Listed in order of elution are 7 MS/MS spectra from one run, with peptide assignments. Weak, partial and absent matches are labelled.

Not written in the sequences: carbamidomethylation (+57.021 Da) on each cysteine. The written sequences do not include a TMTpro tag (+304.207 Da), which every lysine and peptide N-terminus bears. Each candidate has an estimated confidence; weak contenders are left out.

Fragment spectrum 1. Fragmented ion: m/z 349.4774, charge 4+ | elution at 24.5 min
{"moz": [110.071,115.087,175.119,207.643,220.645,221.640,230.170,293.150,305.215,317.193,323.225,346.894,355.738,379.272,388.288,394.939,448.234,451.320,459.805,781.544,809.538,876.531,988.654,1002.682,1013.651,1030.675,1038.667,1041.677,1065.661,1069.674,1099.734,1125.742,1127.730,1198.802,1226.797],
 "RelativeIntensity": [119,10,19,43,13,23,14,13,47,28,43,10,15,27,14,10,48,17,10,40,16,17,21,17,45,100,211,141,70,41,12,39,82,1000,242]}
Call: unknown
Neutral mass: 1393.880 Da

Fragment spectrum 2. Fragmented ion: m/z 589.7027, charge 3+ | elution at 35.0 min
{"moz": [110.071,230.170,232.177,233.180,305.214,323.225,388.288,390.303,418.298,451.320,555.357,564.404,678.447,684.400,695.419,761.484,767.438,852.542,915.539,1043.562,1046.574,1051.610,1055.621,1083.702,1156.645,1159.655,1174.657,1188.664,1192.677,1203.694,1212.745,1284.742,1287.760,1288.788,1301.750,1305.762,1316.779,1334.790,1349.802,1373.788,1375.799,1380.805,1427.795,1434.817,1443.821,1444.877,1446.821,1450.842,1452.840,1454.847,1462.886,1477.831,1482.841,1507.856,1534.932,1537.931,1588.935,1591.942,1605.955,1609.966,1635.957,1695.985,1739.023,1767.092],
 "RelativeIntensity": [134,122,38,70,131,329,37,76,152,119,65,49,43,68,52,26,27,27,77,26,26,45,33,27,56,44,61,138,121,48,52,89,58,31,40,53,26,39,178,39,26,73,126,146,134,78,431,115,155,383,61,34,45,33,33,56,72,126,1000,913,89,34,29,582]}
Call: none found
Neutral mass: 1766.086 Da

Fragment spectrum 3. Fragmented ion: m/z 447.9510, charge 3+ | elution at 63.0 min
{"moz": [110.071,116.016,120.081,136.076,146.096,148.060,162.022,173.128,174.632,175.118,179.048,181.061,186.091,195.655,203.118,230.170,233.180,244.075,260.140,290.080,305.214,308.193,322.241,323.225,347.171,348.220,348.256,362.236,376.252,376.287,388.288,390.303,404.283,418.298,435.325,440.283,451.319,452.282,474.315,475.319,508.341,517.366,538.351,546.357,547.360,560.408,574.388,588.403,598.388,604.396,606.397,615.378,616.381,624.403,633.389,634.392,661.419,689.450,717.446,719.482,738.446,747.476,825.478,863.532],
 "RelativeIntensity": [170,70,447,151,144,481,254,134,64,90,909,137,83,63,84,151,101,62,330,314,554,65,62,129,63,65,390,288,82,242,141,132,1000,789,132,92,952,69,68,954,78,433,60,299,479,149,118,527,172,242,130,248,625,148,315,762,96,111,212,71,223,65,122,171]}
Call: no reliable match
Neutral mass: 1340.831 Da

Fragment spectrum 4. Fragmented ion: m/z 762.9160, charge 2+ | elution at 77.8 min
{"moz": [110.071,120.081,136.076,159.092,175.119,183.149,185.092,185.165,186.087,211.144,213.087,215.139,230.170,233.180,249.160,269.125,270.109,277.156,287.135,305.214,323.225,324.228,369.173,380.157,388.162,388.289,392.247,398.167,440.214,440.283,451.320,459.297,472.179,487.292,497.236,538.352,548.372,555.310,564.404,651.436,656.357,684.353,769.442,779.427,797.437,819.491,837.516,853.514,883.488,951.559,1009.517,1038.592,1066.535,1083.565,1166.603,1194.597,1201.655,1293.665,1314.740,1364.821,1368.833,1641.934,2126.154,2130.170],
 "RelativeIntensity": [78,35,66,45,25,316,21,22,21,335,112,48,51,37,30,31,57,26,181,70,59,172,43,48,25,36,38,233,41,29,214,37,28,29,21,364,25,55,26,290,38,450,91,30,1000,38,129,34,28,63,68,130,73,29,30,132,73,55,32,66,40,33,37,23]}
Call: unidentified
Neutral mass: 1523.817 Da

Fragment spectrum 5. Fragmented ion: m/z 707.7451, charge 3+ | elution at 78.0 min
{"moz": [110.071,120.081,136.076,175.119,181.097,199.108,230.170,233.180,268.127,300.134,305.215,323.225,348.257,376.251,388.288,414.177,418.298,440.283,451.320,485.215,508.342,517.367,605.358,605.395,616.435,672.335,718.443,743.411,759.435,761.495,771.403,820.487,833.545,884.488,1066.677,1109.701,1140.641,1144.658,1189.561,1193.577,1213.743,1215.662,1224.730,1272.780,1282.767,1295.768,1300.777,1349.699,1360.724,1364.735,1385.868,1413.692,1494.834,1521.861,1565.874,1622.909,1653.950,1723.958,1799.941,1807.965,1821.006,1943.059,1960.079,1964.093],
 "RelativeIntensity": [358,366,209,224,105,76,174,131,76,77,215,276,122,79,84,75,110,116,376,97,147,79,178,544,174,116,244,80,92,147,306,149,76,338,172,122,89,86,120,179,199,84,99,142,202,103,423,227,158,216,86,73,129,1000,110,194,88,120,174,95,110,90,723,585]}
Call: none found
Neutral mass: 2120.213 Da

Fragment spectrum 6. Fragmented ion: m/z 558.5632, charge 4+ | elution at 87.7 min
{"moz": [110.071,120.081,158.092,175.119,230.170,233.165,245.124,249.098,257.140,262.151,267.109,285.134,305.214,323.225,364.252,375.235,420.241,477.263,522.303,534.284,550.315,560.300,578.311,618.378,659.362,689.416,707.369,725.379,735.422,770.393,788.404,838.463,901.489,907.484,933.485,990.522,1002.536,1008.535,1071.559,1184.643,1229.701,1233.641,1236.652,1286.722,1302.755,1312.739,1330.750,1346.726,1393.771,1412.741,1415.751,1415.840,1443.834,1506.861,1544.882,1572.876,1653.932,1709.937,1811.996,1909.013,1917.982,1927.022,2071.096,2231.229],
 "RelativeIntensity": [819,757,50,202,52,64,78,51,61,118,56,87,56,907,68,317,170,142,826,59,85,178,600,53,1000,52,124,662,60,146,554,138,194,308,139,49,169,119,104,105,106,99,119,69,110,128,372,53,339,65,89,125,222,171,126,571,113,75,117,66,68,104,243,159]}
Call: unknown
Neutral mass: 2230.224 Da

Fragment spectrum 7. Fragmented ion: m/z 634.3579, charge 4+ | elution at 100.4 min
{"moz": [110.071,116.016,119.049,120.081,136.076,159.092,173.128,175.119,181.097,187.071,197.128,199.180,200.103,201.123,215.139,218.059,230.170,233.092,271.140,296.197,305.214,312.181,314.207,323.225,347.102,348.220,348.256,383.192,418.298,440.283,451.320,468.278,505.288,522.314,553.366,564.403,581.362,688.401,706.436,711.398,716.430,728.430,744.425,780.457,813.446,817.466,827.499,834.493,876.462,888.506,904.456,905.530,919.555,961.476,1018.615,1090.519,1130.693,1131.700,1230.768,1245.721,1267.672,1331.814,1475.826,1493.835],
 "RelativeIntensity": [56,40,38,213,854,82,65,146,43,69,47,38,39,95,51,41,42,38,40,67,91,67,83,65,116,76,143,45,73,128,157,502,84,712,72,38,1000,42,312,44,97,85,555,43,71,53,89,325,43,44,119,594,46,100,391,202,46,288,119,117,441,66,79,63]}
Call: YLYCGELTVLLAQAIPLHR, 99%
Monoisotopic mass: 2533.4051 Da
From protein: BTB/POZ domain-containing protein 17 (Btbd17, A6HKJ0)
Location: 151-169
Neutral mass: 2533.402 Da
Marked peaks: imm(H) at 110.071, imm(Y) at 136.076, int. TV-28 at 173.128, y1 at 175.119, int. GE at 187.071, int. LT-18 at 197.128, int. AQ at 200.103, int. TV at 201.123, int. LT at 215.139, int. CG at 218.059, int. AQA at 271.140, int. LTV-18 at 296.197, tag ion at 305.214, y2 at 312.181, int. LTV at 314.207, int. CGE at 347.102, a1 at 440.283, b1 at 468.278, y4-17 at 505.288, y4 at 522.314, a2 at 553.366, b2 at 581.362, y6 at 706.436, a3 at 716.430, b3 at 744.425, y7-17 at 817.466, y7 at 834.493, a4 at 876.462, y8-17 at 888.506, b4 at 904.456, y8 at 905.530, b5 at 961.476, y9 at 1018.615, b6 at 1090.519, y10 at 1131.700, y11 at 1230.768, y12 at 1331.814

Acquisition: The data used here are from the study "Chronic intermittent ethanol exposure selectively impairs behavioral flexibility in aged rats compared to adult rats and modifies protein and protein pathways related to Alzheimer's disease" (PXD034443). Material from Rattus norvegicus was analysed. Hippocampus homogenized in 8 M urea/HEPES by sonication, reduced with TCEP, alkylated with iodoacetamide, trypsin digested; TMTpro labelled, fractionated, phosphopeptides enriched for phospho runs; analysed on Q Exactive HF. Sample details: material: hippocampus; time: aged (70 weeks old at start); tmt mix: ethanol gavage and water gavage rats; fraction: 21. Digestion of the proteins employed trypsin. Instrument used: Q Exactive HF.